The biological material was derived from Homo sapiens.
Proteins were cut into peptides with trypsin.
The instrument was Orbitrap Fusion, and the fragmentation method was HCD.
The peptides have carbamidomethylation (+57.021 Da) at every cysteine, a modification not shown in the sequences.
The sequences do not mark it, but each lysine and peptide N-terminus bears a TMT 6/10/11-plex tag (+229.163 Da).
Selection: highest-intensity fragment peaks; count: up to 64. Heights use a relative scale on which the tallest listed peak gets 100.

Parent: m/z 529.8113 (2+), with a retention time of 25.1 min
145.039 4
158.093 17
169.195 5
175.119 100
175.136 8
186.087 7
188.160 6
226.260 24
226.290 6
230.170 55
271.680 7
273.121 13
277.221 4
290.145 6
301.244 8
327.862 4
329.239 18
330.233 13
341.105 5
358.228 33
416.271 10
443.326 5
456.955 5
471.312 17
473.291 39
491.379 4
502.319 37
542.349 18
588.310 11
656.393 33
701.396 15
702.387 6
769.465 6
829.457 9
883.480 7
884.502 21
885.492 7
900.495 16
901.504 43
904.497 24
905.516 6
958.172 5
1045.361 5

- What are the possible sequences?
  QIANIDR
Confidence in the match: confident, 99%

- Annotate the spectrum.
  y1 175.12, cleaved tag 230.17, b4 656.39, b1 358.23, b6 884.50, b3 542.35, b2 471.31, y1-17 158.09, y6 701.40, a1 330.23, y2-17 273.12, y5 588.31, internal AN 186.09, y2 290.15

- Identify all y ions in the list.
  y1, y2, y5 and y6.

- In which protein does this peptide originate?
  Zinc finger MYND domain-containing protein 11 (ZMYND11, Q15326), residues 30 to 36.

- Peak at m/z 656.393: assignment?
  Peak at m/z 656.393, assigned b4: the first 4 residues (QIAN), charge 1+.

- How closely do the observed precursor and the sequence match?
  Computed m/z 529.8114, giving -0.2 ppm error.